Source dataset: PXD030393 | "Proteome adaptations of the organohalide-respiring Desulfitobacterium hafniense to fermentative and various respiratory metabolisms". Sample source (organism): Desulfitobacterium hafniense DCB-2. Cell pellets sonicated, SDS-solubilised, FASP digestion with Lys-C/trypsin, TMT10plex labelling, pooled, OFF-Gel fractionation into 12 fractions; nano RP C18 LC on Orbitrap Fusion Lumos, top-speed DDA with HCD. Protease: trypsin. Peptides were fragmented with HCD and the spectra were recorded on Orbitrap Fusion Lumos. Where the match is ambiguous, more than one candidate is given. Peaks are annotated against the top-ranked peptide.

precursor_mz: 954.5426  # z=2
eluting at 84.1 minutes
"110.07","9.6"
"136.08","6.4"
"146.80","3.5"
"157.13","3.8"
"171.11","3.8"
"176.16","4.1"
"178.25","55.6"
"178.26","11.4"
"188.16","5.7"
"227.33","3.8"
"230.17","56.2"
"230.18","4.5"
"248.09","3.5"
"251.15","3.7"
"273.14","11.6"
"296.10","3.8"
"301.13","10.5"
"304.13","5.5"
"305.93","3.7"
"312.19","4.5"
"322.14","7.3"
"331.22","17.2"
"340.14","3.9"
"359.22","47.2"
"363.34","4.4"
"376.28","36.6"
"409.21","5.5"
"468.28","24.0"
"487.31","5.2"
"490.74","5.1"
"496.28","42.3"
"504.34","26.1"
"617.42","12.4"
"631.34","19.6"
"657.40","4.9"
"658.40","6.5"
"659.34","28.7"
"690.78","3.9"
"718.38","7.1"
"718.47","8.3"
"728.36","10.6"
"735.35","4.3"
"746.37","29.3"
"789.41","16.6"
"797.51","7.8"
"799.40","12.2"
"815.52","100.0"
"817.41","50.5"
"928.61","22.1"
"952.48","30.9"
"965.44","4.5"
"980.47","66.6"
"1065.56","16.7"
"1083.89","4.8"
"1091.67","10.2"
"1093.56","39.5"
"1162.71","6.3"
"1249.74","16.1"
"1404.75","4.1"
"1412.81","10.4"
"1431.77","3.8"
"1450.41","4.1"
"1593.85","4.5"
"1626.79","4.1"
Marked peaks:
m/z 376.28: y1 +K(tmt)
m/z 504.34: y2 +Q
m/z 617.42: y3 +L
m/z 718.47: y4 +T
m/z 815.52: y5 +P
m/z 928.61: y6 +L
m/z 1091.67: y7 +Y
m/z 1162.71: y8 +A
m/z 1249.74: y9 +S
m/z 1412.81: y10 +Y
m/z 359.22: b1 +(tmt)-E
m/z 496.28: b2 +H
m/z 659.34: b3 +Y
m/z 746.37: b4 +S
m/z 817.41: b5 +A
m/z 980.47: b6 +Y
m/z 490.74: b6^2
m/z 1093.56: b7 +L
m/z 1404.75: b10 +PTL
m/z 487.31: y2-NH3
m/z 797.51: y5-H2O
m/z 728.36: b4-H2O
m/z 799.40: b5-H2O
m/z 331.22: a1
m/z 468.28: a2
m/z 631.34: a3
m/z 718.38: a4
m/z 789.41: a5
m/z 952.48: a6
m/z 1065.56: a7
m/z 273.14: int. HY-CO
m/z 301.13: int. HY
m/z 304.13: int. YSA-H2O
m/z 312.19: int. LPT
m/z 322.14: int. YSA
m/z 110.07: Imm-H
m/z 136.08: Imm-Y
m/z 230.17: whole tag
Top hit: (tmt)-EHYSAYLPTLQK(tmt)
Assignment confidence: very high
Modifications: a TMT 6/10/11-plex tag on the N-terminus and a TMT 6/10/11-plex tag on K12
Elemental formula: C83[13C]8H140N18[15N]2O24
Calculated mass: 1907.0558 Da
Explained intensity: 83%
Protein: Transcriptional regulator, XRE family (Dhaf_4441, B8FVP4)